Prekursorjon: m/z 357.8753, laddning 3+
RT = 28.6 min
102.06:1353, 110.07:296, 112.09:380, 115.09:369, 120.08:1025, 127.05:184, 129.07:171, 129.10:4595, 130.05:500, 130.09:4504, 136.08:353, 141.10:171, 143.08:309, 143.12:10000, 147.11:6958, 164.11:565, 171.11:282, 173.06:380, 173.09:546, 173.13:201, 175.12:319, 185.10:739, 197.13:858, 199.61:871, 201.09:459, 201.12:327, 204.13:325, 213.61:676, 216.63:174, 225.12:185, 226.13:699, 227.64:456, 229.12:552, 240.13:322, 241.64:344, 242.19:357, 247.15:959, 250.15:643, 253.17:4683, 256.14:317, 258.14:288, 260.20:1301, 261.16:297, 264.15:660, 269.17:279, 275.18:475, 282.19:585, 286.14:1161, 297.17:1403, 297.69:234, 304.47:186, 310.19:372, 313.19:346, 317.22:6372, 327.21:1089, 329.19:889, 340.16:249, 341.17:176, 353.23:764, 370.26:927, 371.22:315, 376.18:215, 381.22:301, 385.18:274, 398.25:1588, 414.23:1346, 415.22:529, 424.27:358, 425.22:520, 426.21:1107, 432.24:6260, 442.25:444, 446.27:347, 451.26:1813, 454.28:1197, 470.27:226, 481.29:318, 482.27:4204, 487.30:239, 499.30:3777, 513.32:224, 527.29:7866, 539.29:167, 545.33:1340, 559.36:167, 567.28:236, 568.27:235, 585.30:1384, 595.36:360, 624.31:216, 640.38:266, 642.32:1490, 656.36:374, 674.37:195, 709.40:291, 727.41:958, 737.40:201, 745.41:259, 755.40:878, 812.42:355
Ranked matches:
- [Carbamidomethyl]-LRAEIDGLK (confidence 0.90)
Modified residues: carbamidomethylation on the N-terminus | Elemental formula: C46H82N14O15 | Calculated monoisotopic mass: 1070.6084 Da | Share of listed intensity explained: 67% | Protein's organism: Equus caballus | Precursor neutral mass: 1070.604 Da | Order not fixed by the main ion series: none
Annotation:
y1 147.11
y2 260.20
y3 317.22
y4 432.24
y4++ 216.63
y5 545.33
y6 674.37
y7 745.41
y8++ 451.26
b1 171.11
b2 327.21
b2++ 164.11
b3 398.25
b4 527.29
b4++ 264.15
b5 640.38
b6 755.40
b7 812.42
y1-H2O 129.10
y1-NH3 130.09
y2-H2O 242.19
y4-H2O 414.23
y4-NH3 415.22
y6-H2O 656.36
y8-H2O++ 442.25
b2-NH3 310.19
b3-NH3 381.22
b6-H2O 737.40
a1 143.12
a3 370.26
a4 499.30
a6 727.41
int DG 173.06
int AE-CO 173.09
int AE 201.09
int ID-CO 201.12
int ID 229.12
int IDG 286.14
int RAEI 470.27
imm(E) 102.06
imm(R-NH3) 112.09

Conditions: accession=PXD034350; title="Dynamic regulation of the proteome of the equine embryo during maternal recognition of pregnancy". Sample species: Equus caballus. Recorded for this sample: material: embryo (conceptus). Protease for the digest: trypsin. Precursors were fragmented using HCD; instrument: Q Exactive HF.